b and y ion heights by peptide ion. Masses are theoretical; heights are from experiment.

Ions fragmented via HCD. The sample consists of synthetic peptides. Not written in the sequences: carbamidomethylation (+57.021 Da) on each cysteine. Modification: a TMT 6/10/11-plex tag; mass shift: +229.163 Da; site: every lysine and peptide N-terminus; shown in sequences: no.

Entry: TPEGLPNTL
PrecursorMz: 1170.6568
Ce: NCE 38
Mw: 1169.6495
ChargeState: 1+
mz_array: [233.150, 331.218, 347.193, 428.271, 444.245, 557.313, 614.335, 727.419, 824.472, 840.446, 938.514, 1039.562]
intensity_array: [4, 100, 2, 1, 27, 39, 98, 38, 1, 2, 4, 1]
label: ["y2", "b1", "y3", "b2", "y4", "b3", "b4", "b5", "b6", "y8", "b7", "b8"]

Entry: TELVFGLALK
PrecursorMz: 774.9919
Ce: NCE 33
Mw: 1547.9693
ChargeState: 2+
mz_array: [331.218, 376.276, 460.260, 489.360, 560.397, 573.345, 672.413, 673.481, 730.502, 819.481, 876.503, 877.571, 976.639, 989.587, 1060.624, 1089.723, 1173.708, 1218.766]
intensity_array: [29, 85, 74, 47, 51, 91, 100, 10, 68, 52, 34, 96, 41, 35, 40, 26, 21, 15]
label: ["b1", "y1", "b2", "y2", "y3", "b3", "b4", "y4", "y5", "b5", "b6", "y6", "y7", "b7", "b8", "y8", "b9", "y9"]

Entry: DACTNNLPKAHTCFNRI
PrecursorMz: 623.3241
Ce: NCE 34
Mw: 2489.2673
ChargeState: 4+
mz_array: [132.102, 345.197, 416.234, 474.229, 509.748, 549.314, 576.265, 677.313, 688.377, 709.345, 736.900, 772.419, 791.356, 793.445, 810.393, 840.948, 850.467, 905.398, 947.452, 1018.482]
intensity_array: [2, 6, 6, 2, 4, 3, 17, 8, 6, 5, 100, 7, 13, 8, 14, 2, 4, 29, 4, 4]
label: ["y1", "b1", "b2", "y7^2", "y8^2", "y4", "b3", "b4", "y9^2", "y5", "b9^2", "b10^2", "b5", "y11^2", "y6", "b11^2", "y12^2", "b6", "y7", "b7"]

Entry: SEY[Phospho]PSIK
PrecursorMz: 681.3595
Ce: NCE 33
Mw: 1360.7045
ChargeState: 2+
mz_array: [317.202, 376.276, 446.245, 489.360, 576.392, 673.445, 689.274, 873.359, 916.474, 986.443, 1045.517]
intensity_array: [40, 100, 58, 15, 8, 98, 66, 6, 23, 17, 6]
label: ["b1", "y1", "b2", "y2", "y3", "y4", "b3", "b5", "y5", "b6", "y6"]

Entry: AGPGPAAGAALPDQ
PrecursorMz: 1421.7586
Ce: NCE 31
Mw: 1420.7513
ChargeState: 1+
mz_array: [147.076, 262.103, 301.207, 358.229, 359.156, 455.282, 472.240, 512.303, 609.356, 671.336, 680.393, 751.430, 808.451, 879.489, 910.463, 950.526, 1063.610, 1064.537, 1121.559, 1275.689]
intensity_array: [1, 2, 12, 20, 17, 4, 4, 23, 4, 1, 34, 42, 23, 50, 2, 100, 91, 7, 8, 17]
label: ["y1", "y2", "b1", "b2", "y3", "b3", "y4", "b4", "b5", "y7", "b6", "b7", "b8", "b9", "y10", "b10", "b11", "y12", "y13", "b13"]

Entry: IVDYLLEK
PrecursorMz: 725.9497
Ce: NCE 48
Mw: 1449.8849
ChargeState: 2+
mz_array: [343.254, 376.276, 442.323, 505.318, 557.350, 618.402, 720.413, 731.486, 833.497, 894.550, 946.581, 1009.577]
intensity_array: [53, 24, 16, 13, 100, 9, 23, 4, 8, 3, 2, 2]
label: ["b1", "y1", "b2", "y2", "b3", "y3", "b4", "y4", "b5", "y5", "b6", "y6"]

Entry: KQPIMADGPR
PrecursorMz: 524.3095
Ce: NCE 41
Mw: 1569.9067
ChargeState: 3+
mz_array: [175.119, 272.172, 294.218, 329.193, 358.247, 406.773, 444.220, 463.315, 515.257, 528.836, 564.354, 587.428, 621.868, 646.298, 650.378, 715.487, 759.382, 856.435, 984.493]
intensity_array: [26, 4, 12, 100, 31, 8, 2, 24, 5, 14, 7, 6, 29, 9, 6, 4, 3, 13, 3]
label: ["y1", "y2", "b1^2", "y3", "b2^2", "b3^2", "y4", "b4^2", "y5", "b5^2", "b6^2", "b1", "b7^2", "y6", "b8^2", "b2", "y7", "y8", "y9"]

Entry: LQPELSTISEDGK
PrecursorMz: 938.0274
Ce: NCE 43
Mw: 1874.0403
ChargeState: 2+
mz_array: [343.254, 376.276, 433.297, 471.313, 548.324, 568.366, 677.367, 697.408, 764.399, 810.492, 877.483, 897.524, 978.531, 998.572, 1065.562, 1178.647, 1404.742]
intensity_array: [100, 13, 71, 63, 10, 1, 5, 12, 12, 4, 3, 4, 2, 2, 3, 1, 2]
label: ["b1", "y1", "y2", "b2", "y3", "b3", "y4", "b4", "y5", "b5", "y6", "b6", "y7", "b7", "y8", "y9", "y11"]

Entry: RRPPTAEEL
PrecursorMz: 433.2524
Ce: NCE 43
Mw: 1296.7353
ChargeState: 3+
mz_array: [132.102, 193.639, 271.690, 368.743, 386.271, 419.266, 454.785, 519.306, 542.372, 583.828]
intensity_array: [100, 3, 7, 7, 15, 42, 43, 64, 11, 9]
label: ["y1", "b1^2", "b2^2", "b4^2", "b1", "b5^2", "b6^2", "b7^2", "b2", "b8^2"]

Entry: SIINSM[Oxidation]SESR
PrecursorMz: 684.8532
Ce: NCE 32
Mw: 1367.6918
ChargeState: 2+
mz_array: [175.119, 262.151, 317.202, 391.194, 430.286, 478.226, 543.370, 657.413, 712.293, 744.445, 826.336, 891.481, 939.420, 978.513, 1052.504, 1107.555, 1194.587]
intensity_array: [93, 100, 56, 20, 77, 21, 63, 59, 11, 27, 24, 21, 21, 9, 22, 32, 25]
label: ["y1", "y2", "b1", "y3", "b2", "y4", "b3", "b4", "y6", "b5", "y7", "b6", "y8", "b7", "y9", "b8", "b9"]

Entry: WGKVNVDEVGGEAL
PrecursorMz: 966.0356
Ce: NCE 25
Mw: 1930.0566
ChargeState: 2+
mz_array: [203.139, 416.250, 446.225, 545.293, 629.371, 674.336, 693.893, 743.427, 771.938, 800.448, 830.529, 864.970, 900.488, 929.597, 1002.474, 1043.640, 1142.709, 1257.736, 1386.778, 1485.847, 1515.822]
intensity_array: [2, 5, 2, 3, 45, 3, 25, 52, 22, 15, 2, 100, 95, 3, 1, 2, 4, 5, 4, 3, 2]
label: ["y2", "b1", "y5", "y6", "b7^2", "y7", "b8^2", "b9^2", "b10^2", "b11^2", "b3", "b12^2", "b13^2", "b4", "y10", "b5", "b6", "b7", "b8", "b9", "y13"]

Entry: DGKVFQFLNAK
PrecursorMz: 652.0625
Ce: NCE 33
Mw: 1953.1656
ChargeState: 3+
mz_array: [345.197, 376.276, 380.242, 402.219, 429.776, 447.313, 503.310, 561.356, 567.340, 640.874, 674.440, 697.416, 754.437, 759.477, 789.956, 805.495, 821.508, 858.545, 949.567, 1005.613, 1096.635, 1133.672]
intensity_array: [35, 39, 13, 2, 34, 37, 46, 88, 100, 83, 54, 42, 23, 4, 8, 19, 29, 4, 9, 4, 7, 3]
label: ["b1", "y1", "b3^2", "b2", "b4^2", "y2", "b5^2", "y3", "b6^2", "b7^2", "y4", "b8^2", "b9^2", "b3", "b10^2", "y10^2", "y5", "b4", "y6", "b5", "y7", "b6"]

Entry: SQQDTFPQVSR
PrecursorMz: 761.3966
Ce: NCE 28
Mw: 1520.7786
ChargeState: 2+
mz_array: [175.119, 262.151, 317.202, 361.219, 445.261, 573.319, 586.331, 688.346, 733.399, 789.394, 834.447, 936.462, 949.474, 1077.532, 1161.574, 1205.591, 1347.674]
intensity_array: [34, 9, 22, 6, 17, 13, 27, 100, 10, 24, 80, 52, 10, 7, 7, 5, 8]
label: ["y1", "y2", "b1", "y3", "b2", "b3", "y5", "b4", "y6", "b5", "y7", "b6", "y8", "y9", "b8", "y10", "b10"]